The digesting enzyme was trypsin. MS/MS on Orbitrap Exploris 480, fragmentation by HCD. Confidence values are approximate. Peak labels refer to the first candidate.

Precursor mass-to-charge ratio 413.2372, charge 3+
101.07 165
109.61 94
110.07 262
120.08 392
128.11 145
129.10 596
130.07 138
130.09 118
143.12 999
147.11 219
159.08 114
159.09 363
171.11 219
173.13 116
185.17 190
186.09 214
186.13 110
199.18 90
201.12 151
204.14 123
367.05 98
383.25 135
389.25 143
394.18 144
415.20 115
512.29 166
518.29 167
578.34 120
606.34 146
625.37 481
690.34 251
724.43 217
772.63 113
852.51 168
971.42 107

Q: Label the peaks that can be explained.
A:
* 101.07 = Q immonium
* 110.07 = H immonium
* 129.10 = y1-H2O
* 130.09 = y1-NH3
* 147.11 = y1
* 173.13 = a2
* 201.12 = b2
* 383.25 = y3
* 415.20 = internal-TGQQ
* 512.29 = y4
* 625.37 = y5
* 724.43 = y6
* 852.51 = y7

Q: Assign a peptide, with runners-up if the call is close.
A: VTGQQVLEHVK (confidence 99%)

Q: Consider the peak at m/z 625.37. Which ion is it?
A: m/z 625.37 represents y5, namely the last 5 residues (LEHVK), charge 1+.